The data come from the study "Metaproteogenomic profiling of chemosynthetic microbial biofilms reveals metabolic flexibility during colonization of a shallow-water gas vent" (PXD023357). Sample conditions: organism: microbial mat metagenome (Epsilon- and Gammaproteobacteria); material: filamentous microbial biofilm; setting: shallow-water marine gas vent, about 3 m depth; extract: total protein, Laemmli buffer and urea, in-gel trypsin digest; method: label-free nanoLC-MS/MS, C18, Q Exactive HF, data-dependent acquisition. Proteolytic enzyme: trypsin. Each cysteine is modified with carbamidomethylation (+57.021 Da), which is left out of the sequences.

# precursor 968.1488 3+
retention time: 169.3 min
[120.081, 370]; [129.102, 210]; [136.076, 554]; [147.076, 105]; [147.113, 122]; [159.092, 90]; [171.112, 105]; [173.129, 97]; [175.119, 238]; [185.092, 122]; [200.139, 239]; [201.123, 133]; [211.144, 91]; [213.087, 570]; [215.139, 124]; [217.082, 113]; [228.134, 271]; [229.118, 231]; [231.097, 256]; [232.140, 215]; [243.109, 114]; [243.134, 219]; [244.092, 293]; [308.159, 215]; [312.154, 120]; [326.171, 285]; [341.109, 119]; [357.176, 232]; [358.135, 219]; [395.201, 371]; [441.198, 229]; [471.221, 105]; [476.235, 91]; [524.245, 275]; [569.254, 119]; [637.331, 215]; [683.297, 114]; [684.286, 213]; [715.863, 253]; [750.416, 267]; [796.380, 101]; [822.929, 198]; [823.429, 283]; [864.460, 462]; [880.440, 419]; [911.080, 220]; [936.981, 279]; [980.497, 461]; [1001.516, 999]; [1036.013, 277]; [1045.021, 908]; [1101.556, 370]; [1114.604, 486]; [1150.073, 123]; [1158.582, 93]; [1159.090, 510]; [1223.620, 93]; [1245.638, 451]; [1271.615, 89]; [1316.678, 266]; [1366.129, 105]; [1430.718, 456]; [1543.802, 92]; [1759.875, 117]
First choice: ETLDQNIESIDTLNAMIHNLLEYGR, 99%
Modified residues: none; Molecular formula: C124H200N34O44S; Calculated mass: 2901.4178 Da; Error: +2.3 ppm; Share of listed intensity explained: 83%; Bonds covered: 21 of 24; Precursor neutral mass: 2901.425 Da; Stretches of unproven order: E1-T2, L3-Q5
Fragment ions: 136.076 [imm. Y], 173.129 [int(SI-CO)], 175.119 [y1], 200.139 [int(NI-CO)], 201.123 [int(SI)], 213.087 [b2-H2O], 215.139 [int(TL)], 217.082 [int(ES)], 228.134 [int(NI)], 229.118 [int(LD)], 231.097 [b2], 232.140 [y2], 243.109 [int(QN)], 243.134 [int(IE)], 244.092 [int(DQ)], 326.171 [b3-H2O], 357.176 [int(LDQ)], 358.135 [int(DQN)], 395.201 [y3], 441.198 [b4-H2O], 471.221 [int(LDQN)], 524.245 [y4], 569.254 [b5-H2O], 637.331 [y5], 683.297 [b6-H2O], 684.286 [b6-NH3], 715.863 [y12++], 750.416 [y6], 796.380 [b7-H2O], 822.929 [y14++], 823.429 [y14++ isotope], 864.460 [y7], 880.440 [y15++], 936.981 [y16++], 980.497 [y17++], 1001.516 [y8], 1036.013 [y18-H2O++], 1045.021 [y18++], 1101.556 [y19++], 1114.604 [y9], 1150.073 [y20-NH3++], 1158.582 [y20++], 1245.638 [y10], 1271.615 [y22-NH3++], 1316.678 [y11], 1430.718 [y12], 1543.802 [y13], 1759.875 [y15]